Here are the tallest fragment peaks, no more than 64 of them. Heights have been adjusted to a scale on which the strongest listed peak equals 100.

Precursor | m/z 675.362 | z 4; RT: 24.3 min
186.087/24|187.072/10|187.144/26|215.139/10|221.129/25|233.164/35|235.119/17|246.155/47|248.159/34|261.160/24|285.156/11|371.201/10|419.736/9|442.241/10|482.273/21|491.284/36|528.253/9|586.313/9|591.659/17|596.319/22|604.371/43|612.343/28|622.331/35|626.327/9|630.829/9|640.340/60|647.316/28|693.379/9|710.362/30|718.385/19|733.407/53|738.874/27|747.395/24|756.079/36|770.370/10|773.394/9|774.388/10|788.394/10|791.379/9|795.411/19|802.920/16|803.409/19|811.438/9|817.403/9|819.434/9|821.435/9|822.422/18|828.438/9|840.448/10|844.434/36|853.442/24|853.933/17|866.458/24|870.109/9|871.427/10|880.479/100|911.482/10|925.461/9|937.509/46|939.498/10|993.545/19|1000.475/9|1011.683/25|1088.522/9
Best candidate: VIAHGLM(+15.99)GAGGKPVDGQTLFEIGSVTK [0.90]
Mods: oxidation on M7
Calculated monoisotopic mass: 2697.4160 Da
Matched intensity: 49%
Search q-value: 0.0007
Organism: Caulobacter vibrioides
Peak assignments:
int(GQ): 186.087
int(TL-CO): 187.144
int(TL): 215.139
int(LF-CO): 233.164
y(2)+: 248.159
int(LF): 261.160
y(5)+: 491.284
y(6)+: 604.371
y(12)++: 640.340
b(15)++: 710.362
y(7)+: 733.407
b(16)++: 738.874
y(14)++: 747.395
b(8)+: 795.411
b(17)++: 802.920
b(18)-H2O++: 844.434
b(18)++: 853.442
b(9)+: 866.458
y(8)+: 880.479
y(9)+: 993.545

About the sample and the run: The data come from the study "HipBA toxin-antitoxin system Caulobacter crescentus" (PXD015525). Derived from Caulobacter vibrioides NA1000. The study examines three hipBA toxin-antitoxin modules in Caulobacter crescentus and their role in antibiotic persistence and phosphorylation of aminoacyl-tRNA synthetases. These runs are an initial phosphoproteome of unstressed wild-type NA1000 in exponential growth, analysed as strong cation exchange fractions enriched for phosphopeptides. Peptides were produced with trypsin as the protease. Measured on Q Exactive (HCD).